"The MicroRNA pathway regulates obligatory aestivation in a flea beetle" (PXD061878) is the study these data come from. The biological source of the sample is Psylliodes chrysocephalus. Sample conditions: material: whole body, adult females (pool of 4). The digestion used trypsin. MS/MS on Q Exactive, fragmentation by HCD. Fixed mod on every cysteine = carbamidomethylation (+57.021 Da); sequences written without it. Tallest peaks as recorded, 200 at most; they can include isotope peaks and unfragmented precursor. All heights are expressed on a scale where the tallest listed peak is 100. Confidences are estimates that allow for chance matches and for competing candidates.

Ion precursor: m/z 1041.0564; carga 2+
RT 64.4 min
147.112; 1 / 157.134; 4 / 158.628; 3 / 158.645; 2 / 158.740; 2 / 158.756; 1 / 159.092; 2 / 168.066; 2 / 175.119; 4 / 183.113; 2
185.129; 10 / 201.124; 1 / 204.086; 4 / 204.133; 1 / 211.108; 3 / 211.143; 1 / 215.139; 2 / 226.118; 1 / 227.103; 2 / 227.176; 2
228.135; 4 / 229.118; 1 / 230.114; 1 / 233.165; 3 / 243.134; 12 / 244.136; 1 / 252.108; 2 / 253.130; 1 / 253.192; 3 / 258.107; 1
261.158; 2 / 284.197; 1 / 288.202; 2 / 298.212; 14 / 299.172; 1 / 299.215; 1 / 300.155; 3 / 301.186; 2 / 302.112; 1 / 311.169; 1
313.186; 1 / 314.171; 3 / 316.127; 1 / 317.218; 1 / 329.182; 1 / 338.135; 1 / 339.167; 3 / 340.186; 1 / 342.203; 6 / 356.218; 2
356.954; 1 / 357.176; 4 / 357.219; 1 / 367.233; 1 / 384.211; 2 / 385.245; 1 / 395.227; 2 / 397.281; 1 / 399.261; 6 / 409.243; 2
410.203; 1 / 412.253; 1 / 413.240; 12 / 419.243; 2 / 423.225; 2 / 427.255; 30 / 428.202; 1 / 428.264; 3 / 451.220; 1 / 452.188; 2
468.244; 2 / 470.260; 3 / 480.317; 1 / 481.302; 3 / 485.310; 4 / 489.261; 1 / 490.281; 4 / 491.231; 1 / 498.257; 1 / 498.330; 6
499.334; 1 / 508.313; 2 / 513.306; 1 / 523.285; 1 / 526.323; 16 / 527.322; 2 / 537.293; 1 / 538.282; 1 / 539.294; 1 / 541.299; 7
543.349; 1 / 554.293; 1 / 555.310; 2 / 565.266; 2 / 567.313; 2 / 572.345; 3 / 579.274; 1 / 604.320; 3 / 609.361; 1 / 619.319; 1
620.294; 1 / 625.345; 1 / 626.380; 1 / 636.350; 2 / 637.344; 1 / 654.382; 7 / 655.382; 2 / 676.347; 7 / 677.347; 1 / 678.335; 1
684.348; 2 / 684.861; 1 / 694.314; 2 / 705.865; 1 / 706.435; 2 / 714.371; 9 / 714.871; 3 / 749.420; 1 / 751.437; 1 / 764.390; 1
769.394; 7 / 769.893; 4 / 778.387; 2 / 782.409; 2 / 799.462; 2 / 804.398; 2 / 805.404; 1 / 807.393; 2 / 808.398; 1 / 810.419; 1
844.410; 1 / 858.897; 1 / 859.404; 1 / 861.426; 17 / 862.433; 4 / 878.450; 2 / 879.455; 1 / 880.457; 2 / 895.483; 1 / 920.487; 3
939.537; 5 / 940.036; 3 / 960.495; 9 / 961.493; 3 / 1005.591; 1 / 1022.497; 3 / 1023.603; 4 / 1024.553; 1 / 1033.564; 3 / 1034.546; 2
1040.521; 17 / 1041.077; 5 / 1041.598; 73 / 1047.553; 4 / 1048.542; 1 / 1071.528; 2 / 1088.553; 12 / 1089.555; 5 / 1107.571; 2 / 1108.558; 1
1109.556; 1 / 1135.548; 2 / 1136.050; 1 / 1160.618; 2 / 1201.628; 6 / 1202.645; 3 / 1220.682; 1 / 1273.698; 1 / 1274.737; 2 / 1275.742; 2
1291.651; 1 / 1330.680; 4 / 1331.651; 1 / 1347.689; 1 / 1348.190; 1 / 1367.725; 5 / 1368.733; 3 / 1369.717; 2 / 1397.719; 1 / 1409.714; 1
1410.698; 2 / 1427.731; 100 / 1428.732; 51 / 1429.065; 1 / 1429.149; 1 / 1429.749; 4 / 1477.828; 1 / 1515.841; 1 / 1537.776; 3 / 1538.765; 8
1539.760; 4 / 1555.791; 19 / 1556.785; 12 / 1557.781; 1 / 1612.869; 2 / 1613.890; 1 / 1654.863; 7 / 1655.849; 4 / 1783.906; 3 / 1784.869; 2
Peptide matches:
1) ALIEVQPEIQVGQGEAMLR (confidence 99%)
Modified residues: none
Chemical formula: C90H153N25O29S
Precursor mass error: -0.2 ppm
Cleavages seen: 17 of 18
Protein match: Acetyl-CoA carboxylase (PSYICH_LOCUS350, A0A9P0CJ11)
Location: 2328-2346
Measured neutral mass: 2080.098 Da
Identified fragments: 157.134: a2, 175.119: y1, 185.129: b2, 201.124: internal-EV-CO, 211.108: internal-EV-H2O, 215.139: internal-IE-CO, 226.118: internal-QP, 227.103: internal-PE, 227.176: internal-LI, 228.135: internal-VQ, 229.118: internal-EV, 243.134: internal-IE, 244.136: internal-IE M+1, 258.107: internal-GEA, 288.202: y2, 298.212: b3, 299.215: b3 M+1, 339.167: internal-EVQ-H2O, 340.186: internal-PEI, 342.203: internal-IEV, 356.218: internal-LIE, 357.176: internal-EVQ, 357.219: internal-LIE M+1, 399.261: a4, 409.243: b4-H2O, 419.243: y3, 427.255: b4, 468.244: internal-QPEI, 470.260: internal-IEVQ, 490.281: y4, 498.330: a5, 499.334: a5 M+1, 508.313: b5-H2O, 526.323: b5, 527.322: b5 M+1, 567.313: internal-PEIQV, 619.319: y5, 654.382: b6, 655.382: b6 M+1, 676.347: y6, 677.347: y6 M+1, 714.371: y13(2+), 714.871: y13(2+) M+1, 751.437: b7, 769.394: y14-H2O(2+), 769.893: y14-H2O(2+) M+1, 804.398: y7, 805.404: y7 M+1, 861.426: y8, 862.433: y8 M+1, 960.495: y9, 961.493: y9 M+1, 1071.528: y10-NH3, 1088.553: y10, 1089.555: y10 M+1, 1201.628: y11, 1220.682: b11, 1330.680: y12, 1409.714: y13-H2O, 1410.698: y13-NH3, 1427.731: y13, 1428.732: y13 M+1, 1537.776: y14-H2O, 1538.765: y14-NH3, 1539.760: y14-NH3 M+1, 1555.791: y14, 1556.785: y14 M+1, 1557.781: y14 M+2, 1654.863: y15, 1783.906: y16